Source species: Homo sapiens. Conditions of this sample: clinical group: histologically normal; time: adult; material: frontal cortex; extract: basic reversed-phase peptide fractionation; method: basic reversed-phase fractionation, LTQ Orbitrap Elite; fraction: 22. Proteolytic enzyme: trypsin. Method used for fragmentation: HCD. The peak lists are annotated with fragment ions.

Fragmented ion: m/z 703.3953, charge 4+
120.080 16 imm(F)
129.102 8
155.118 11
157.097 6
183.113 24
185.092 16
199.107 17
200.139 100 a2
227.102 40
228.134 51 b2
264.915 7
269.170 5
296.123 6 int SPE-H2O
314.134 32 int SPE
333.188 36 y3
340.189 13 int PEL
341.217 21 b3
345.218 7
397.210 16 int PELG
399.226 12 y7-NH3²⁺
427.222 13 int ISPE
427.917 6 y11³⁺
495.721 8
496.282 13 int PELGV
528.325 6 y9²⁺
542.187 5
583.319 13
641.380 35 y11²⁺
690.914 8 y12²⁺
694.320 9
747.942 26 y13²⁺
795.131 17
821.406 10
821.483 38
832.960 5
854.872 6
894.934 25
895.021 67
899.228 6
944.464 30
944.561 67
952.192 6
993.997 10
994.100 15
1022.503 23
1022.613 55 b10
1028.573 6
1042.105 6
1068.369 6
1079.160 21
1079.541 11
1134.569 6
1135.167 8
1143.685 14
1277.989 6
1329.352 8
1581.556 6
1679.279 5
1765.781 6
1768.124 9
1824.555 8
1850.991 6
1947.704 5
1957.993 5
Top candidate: NLISPELGVVFFNVPEKLRLPDASR
Certainty: 0.90
Could also be: none found
Chemical formula: C129H208N34O36
Monoisotopic mass: 2809.5490 Da
Error: +1.1 ppm
Bonds covered: 8 of 24
Taxon: Homo sapiens
Precursor neutral mass: 2809.552 Da
Stretches of unproven order: N1-L2, S4-V10, P15-E16, K17-D22, A23-R25